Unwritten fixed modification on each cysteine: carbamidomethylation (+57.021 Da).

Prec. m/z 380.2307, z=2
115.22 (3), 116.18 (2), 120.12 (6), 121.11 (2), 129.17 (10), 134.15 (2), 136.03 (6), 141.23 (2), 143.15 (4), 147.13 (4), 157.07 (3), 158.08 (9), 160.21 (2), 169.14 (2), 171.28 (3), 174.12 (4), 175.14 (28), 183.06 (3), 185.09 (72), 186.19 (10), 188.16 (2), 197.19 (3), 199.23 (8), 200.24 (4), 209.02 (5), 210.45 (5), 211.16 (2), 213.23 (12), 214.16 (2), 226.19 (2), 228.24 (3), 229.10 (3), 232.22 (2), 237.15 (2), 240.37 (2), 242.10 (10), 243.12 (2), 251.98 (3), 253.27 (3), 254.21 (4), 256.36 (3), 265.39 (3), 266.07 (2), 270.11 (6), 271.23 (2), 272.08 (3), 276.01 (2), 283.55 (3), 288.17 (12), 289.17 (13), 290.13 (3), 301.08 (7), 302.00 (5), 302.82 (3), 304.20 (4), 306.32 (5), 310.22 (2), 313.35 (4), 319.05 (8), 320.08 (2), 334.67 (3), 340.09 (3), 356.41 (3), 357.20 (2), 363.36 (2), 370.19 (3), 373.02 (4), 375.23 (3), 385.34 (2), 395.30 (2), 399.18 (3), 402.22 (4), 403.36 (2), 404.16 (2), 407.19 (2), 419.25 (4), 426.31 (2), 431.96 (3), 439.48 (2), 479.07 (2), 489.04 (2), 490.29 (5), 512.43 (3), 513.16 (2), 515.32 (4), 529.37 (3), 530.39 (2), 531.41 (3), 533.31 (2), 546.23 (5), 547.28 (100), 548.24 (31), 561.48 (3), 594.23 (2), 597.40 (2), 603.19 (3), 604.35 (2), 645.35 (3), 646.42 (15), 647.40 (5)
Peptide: LVGALMR
Conf.: 0.99
Runners-up: nothing close
Modifications: none; Calculated monoisotopic mass: 758.4473 Da; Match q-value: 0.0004; Neutral mass: 758.447 Da
Peaks accounted for: {"158.08": "y(1)-NH3", "175.14": "y(1)", "185.09": "a(2)", "213.23": "b(2)", "242.10": "a(3)", "270.11": "b(3)", "288.17": "y(2)-H2O", "289.17": "y(2)-NH3", "419.25": "y(3)", "490.29": "y(4)", "547.28": "y(5)", "548.24": "y(5) 13C", "646.42": "y(6)", "647.40": "y(6) 13C"}

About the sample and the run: The sample material stems from Methylorubrum extorquens PA1. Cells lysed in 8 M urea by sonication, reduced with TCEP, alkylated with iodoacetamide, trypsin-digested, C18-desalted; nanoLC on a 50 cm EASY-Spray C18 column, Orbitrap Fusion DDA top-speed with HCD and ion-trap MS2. Conditions of this sample: strain: PA1; material: bacterial cells. enzyme=trypsin. Fragmentation by HCD; spectra measured on Orbitrap Fusion. Fragment tolerance: 0.5 m/z.